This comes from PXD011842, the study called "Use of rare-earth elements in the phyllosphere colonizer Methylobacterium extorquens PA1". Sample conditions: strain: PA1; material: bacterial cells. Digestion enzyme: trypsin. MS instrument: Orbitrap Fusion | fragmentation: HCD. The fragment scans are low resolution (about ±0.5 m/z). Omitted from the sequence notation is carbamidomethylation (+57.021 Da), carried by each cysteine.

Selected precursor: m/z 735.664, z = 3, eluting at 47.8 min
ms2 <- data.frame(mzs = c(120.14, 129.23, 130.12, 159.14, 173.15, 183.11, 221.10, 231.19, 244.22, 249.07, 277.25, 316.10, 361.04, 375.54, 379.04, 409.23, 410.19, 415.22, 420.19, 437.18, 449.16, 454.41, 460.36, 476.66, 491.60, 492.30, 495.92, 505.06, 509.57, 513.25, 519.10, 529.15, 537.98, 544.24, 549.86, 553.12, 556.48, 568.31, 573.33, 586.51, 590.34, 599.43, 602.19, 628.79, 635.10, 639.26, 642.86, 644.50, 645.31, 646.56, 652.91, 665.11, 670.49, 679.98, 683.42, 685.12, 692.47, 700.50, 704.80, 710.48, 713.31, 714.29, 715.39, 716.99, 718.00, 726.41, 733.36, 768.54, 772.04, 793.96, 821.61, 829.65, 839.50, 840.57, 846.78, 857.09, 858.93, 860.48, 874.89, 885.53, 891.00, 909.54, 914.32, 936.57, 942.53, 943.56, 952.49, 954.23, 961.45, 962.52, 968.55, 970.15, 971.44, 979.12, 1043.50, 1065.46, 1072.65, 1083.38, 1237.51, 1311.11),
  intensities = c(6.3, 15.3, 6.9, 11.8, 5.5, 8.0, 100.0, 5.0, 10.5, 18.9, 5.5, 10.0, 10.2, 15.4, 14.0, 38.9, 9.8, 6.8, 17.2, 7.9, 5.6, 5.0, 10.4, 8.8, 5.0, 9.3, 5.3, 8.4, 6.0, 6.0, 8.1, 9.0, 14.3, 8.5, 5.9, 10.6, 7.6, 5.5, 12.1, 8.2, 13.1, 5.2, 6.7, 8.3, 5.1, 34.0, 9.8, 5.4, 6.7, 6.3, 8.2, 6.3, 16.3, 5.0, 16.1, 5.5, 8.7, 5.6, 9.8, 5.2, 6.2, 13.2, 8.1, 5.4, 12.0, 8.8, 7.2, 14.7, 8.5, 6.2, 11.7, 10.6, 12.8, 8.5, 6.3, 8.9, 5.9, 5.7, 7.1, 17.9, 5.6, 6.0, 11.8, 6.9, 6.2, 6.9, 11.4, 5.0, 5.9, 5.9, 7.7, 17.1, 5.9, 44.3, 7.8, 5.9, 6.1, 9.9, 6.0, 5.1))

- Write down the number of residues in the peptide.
  Number of residues: 18.

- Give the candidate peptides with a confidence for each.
  TFEDSKIDWDEAETEPHR (confidence 99%)

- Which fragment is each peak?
  120.14 [imm(F)], 159.14 [imm(W)], 221.10 [a2], 231.19 [b2-H2O], 249.07 [b2], 409.23 [y3], 410.19 [y3 iso1], 420.19 [y7²⁺], 639.26 [y5], 768.54 [y6], 839.50 [y7], 840.57 [y7 iso1], 857.09 [y14²⁺], 914.32 [y15²⁺], 936.57 [b8], 968.55 [y8], 970.15 [y16-H2O²⁺], 979.12 [y16²⁺], 1083.38 [y9], 1237.51 [b10]

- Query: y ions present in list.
  y3, y5, y6, y7, y8, y9, y14, y15 and y16.

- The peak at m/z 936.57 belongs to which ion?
  The identity of the m/z 936.57 peak is b8: the first 8 residues (TFEDSKID), charge 1+.